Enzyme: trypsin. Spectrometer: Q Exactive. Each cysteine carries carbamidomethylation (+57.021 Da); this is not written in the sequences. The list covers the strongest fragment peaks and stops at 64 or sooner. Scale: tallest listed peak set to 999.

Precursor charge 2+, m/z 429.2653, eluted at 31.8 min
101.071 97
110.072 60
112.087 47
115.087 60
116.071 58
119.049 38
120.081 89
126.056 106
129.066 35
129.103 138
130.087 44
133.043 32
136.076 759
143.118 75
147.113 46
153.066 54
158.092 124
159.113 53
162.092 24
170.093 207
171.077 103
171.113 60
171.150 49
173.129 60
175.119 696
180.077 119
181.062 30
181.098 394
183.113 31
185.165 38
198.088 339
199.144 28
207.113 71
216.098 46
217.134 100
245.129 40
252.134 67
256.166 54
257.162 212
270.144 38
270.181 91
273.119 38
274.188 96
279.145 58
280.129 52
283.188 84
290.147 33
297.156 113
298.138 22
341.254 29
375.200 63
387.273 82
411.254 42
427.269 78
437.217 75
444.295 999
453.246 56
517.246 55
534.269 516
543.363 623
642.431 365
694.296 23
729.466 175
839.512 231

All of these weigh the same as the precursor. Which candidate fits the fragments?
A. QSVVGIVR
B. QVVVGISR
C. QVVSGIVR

A = QSVVGIVR.

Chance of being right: 99%
Fragment matches: y1 (175.119), y2 (274.188), y3 (387.273), y4 (444.295), y5 (543.363), y6 (642.431), y7 (729.466), b2 (216.098), y1-NH3 (158.092), y2-NH3 (257.162), y4-NH3 (427.269), b2-H2O (198.088), b3-H2O (297.156), b3-NH3 (298.138), b5-H2O (453.246), a1 (101.071), internal-GI-CO (143.118), internal-GI (171.113), internal-VV-CO (171.150), internal-VV (199.144), internal-VVG (256.166), internal-VGI (270.181), Imm-R-NH3 (112.087)